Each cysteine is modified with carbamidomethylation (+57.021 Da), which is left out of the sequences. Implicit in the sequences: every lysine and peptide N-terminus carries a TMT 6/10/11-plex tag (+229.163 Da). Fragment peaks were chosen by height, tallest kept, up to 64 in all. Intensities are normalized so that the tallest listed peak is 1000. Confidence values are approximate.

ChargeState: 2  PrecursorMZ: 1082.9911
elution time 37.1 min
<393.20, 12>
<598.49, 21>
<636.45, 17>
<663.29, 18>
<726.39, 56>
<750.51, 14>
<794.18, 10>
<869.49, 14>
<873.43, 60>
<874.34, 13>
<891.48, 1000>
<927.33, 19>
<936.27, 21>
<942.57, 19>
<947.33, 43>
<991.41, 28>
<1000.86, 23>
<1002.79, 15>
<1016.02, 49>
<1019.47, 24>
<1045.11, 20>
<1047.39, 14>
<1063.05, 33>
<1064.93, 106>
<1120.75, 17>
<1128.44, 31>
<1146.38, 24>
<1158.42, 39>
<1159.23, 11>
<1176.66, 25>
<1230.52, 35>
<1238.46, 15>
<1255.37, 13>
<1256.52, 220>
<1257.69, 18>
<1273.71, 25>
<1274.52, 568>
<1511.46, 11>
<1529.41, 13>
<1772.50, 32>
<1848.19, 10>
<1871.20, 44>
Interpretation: STGSTSS[Phospho]QTQPGTGWVQF (70%); or STGSTS[Phospho]SQTQPGTGWVQF (15%)
From protein: Adaptin ear-binding coat-associated protein 2 (NECAP2, Q9NVZ3)
Position in protein: 246-263
Precursor neutral mass: 2163.968 Da
Ions assigned (best match):
ion	m/z
y8	891.48
b10	1274.52
b10-18	1256.52
y8-18	873.43
b8-98	947.33
y11-18	1230.52
b15	1772.50
b9-18	1128.44
b10-98	1176.66
b11-98	1273.71
y9	1019.47
b9	1146.38
b5	663.29
b10-18 13C	1257.69
y3	393.20

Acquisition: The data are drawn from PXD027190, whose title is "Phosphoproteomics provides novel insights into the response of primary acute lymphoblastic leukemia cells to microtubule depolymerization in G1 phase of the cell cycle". Biological source: Homo sapiens. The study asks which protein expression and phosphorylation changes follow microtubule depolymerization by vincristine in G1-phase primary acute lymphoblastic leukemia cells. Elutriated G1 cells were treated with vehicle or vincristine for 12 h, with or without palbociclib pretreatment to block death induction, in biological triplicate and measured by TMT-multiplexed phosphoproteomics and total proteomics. Recorded for this sample: strain: ALL-5 primary acute lymphoblastic leukemia cells; material: cells (G1 phase, elutriated); health: acute lymphoblastic leukemia; medium: Iscove's Modified Dulbecco's Medium with supplements; extract: phosphopeptide enriched (TiO2 and Fe-NTA). Proteins were cut into peptides with trypsin. Acquisition was done on Orbitrap Fusion Lumos. The fragment scans are low resolution (about ±0.5 m/z).